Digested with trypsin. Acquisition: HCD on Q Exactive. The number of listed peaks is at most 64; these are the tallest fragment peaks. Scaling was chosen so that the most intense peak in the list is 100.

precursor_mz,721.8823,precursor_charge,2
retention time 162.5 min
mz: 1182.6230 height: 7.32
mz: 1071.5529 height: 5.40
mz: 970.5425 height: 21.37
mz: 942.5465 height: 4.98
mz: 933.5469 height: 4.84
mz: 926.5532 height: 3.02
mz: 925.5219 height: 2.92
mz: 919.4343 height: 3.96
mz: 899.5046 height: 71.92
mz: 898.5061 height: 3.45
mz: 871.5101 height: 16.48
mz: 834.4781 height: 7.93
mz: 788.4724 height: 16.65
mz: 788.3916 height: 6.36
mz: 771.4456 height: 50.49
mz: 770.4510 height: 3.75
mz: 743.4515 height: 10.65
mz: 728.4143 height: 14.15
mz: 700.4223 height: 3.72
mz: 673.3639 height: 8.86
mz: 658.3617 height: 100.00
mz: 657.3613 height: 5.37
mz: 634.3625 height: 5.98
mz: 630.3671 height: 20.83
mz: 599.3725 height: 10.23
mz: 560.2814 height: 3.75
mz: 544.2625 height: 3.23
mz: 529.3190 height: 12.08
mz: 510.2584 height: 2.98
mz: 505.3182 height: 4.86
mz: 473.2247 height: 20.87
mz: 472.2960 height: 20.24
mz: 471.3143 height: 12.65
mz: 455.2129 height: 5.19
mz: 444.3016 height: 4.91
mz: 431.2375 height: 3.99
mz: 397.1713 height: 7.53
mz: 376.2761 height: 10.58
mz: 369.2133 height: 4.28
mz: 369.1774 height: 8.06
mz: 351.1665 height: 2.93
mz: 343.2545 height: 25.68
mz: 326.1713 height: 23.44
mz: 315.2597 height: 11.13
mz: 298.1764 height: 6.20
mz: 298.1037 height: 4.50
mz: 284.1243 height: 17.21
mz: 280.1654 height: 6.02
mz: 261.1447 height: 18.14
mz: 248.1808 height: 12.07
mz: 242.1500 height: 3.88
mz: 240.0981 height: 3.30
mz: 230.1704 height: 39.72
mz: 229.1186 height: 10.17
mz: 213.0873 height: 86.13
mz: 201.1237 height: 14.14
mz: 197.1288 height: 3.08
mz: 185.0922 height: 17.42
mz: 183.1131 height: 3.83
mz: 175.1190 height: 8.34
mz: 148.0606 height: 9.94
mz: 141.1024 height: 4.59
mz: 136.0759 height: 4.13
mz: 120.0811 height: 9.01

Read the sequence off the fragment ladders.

Precursor (2+) at m/z 721.8823: neutral mass 1441.750 Da.

y-ion series, C-terminus onward, starting at 19.018 (water plus a proton):
y1 148.0606: +129.0428 = E
y2 261.1447: +113.0841 = L/I
y4 473.2247: +212.0800 = perhaps D + P (order unknown)
y5 544.2625: +71.0378 = A
Going from the last y ion to the whole peptide (MH+): 898.49 = a gap (residues unknown)

b ladder (N-terminus first), start = proton (1.007):
b1 343.2545: +342.2472 = L/I with the terminal +229.16
b2 472.2960: +129.0415 = E
b3 529.3190: +57.0230 = G
b4 658.3617: +129.0427 = E
b5 771.4456: +113.0839 = L/I
b6 899.5046: +128.0590 = Q
b7 970.5425: +71.0379 = A
b9 1182.6230: +212.0805 = perhaps D + P (order unknown)
From the end of the b ladder to the whole peptide (MH+, less water): 242.12 = perhaps E + L/I (order unknown)

So far the sequence reads (tmt)-LEGELQA(212.0805 Da)LE, with masses in place of the unread parts. Mass does not tell L from I, so L stands for either.

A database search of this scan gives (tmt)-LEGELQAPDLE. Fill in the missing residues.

212.0805 = PD (calculated 212.080)
The peptide's calculated mass is 1441.750 Da.

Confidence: 0.99
Ion assignments:
m/z 148.0606: y_1
m/z 185.0922: PD-CO internal
m/z 201.1237: DL-CO internal
m/z 213.0873: PD internal
m/z 229.1186: DL internal
m/z 230.1704: cleaved tag
m/z 242.1500: LQ internal
m/z 261.1447: y_2
m/z 284.1243: APD internal
m/z 315.2597: a_1
m/z 326.1713: PDL internal
m/z 343.2545: b_1
m/z 444.3016: a_2
m/z 455.2129: y_4-H2O
m/z 472.2960: b_2
m/z 473.2247: y_4
m/z 529.3190: b_3
m/z 544.2625: y_5
m/z 630.3671: a_4
m/z 658.3617: b_4
m/z 743.4515: a_5
m/z 771.4456: b_5
m/z 871.5101: a_6
m/z 899.5046: b_6
m/z 942.5465: a_7
m/z 970.5425: b_7
m/z 1182.6230: b_9